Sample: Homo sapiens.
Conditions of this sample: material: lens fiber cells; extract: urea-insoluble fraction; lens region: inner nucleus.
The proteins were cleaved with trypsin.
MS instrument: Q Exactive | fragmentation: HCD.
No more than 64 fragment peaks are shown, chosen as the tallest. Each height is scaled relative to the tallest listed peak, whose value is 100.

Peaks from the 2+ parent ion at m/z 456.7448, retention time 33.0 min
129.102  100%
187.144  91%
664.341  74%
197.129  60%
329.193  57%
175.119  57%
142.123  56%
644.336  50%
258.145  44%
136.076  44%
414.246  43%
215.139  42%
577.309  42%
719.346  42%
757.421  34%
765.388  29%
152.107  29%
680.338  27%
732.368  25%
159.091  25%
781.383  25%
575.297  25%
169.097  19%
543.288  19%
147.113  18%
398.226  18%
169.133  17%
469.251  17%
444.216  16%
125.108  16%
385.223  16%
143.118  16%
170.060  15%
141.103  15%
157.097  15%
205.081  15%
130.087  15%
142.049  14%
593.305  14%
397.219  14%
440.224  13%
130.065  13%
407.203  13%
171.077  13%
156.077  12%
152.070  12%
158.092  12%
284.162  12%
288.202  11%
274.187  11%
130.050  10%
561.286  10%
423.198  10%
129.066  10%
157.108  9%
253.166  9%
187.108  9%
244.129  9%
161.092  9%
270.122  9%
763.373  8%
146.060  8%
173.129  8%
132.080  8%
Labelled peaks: none made
ID: unassigned